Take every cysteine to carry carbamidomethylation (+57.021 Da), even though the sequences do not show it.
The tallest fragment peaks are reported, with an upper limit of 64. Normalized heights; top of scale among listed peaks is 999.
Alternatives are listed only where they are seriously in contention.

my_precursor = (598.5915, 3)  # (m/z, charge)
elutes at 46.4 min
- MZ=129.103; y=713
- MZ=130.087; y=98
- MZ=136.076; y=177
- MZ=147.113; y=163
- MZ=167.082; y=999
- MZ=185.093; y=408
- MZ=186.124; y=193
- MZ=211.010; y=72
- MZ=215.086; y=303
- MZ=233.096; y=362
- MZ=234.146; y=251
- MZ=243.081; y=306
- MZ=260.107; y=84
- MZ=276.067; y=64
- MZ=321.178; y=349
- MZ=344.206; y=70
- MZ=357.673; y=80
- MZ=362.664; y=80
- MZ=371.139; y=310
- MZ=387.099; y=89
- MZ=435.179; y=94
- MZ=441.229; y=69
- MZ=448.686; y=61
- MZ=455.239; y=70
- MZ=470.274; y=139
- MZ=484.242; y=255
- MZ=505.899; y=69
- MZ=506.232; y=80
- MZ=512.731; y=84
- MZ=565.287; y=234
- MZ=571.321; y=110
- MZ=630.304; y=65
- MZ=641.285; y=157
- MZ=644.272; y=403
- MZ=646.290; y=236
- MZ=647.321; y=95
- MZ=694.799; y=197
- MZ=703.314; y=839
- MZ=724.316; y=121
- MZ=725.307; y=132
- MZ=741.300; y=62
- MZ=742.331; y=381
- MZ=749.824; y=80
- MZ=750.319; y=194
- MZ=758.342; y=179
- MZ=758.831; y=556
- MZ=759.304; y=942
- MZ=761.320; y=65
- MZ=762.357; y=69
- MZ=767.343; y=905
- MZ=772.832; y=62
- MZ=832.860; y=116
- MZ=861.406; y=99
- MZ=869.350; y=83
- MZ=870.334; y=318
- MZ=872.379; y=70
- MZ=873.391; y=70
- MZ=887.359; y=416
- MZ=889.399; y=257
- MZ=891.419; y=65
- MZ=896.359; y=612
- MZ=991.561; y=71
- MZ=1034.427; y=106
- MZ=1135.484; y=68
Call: EMQNRTFQDCYSSK
Confidence: high
Theoretical neutral mass: 1792.7509 Da; Mass error: +1.0 ppm; Matched intensity: 65%
Marked peaks: 147.113 -> y1; 234.146 -> y2; 321.178 -> y3; 484.242 -> y4; 644.272 -> y5; 759.304 -> y6; 887.359 -> y7; 1034.427 -> y8; 1135.484 -> y9; 646.290 -> y10++; 703.314 -> y11++; 767.343 -> y12++; 832.860 -> y13++; 129.103 -> y1-H2O; 130.087 -> y1-NH3; 869.350 -> y7-H2O; 870.334 -> y7-NH3; 435.179 -> y7-H2O++; 694.799 -> y11-NH3++; 758.342 -> y12-H2O++; 758.831 -> y12-NH3++; 243.081 -> b2-H2O; 371.139 -> b3-H2O; 641.285 -> b5-H2O; 742.331 -> b6-H2O; 889.399 -> b7-H2O; 233.096 -> a2; 260.107 -> internal MQ; 276.067 -> internal DC; 136.076 -> Imm-Y

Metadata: Taxon: Mus musculus. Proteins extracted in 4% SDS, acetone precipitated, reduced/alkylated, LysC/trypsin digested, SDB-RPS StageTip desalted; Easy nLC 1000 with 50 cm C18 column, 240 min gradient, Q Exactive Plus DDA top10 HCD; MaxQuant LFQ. Conditions of this sample: material: primary hepatocytes; genotype: liver-specific Cluh knockout. The digest was prepared with trypsin. Ions fragmented via HCD.